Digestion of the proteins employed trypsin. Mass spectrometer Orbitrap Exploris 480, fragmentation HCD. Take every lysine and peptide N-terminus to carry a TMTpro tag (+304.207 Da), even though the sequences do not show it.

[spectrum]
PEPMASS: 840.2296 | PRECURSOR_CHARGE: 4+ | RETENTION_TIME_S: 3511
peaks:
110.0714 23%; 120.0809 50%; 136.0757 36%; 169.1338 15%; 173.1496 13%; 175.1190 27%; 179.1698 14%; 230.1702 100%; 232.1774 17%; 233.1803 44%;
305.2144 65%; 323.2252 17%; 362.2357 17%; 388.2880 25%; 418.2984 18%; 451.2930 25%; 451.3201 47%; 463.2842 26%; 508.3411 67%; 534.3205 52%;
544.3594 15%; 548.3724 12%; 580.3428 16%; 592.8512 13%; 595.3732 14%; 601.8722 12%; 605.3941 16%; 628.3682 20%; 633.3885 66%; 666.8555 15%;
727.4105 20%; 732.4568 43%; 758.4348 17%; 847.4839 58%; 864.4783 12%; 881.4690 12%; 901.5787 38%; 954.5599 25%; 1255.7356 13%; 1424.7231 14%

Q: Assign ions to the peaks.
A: 120.0809 [immonium F], 305.2144 [whole tag], 362.2357 [b1], 451.3201 [y1], 463.2842 [b2], 508.3411 [y2], 534.3205 [b3], 544.3594 [y4^2], 601.8722 [y5^2], 605.3941 [a4], 633.3885 [b4], 732.4568 [b5], 847.4839 [b6], 864.4783 [b11^2]

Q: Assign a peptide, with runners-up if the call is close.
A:
- GTAVVN(deam)GEFKDLSLDDFKGK (0.98)

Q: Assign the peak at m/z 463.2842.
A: m/z 463.2842 is labelled b2, which refers to the first 2 residues (GT), charge 1+.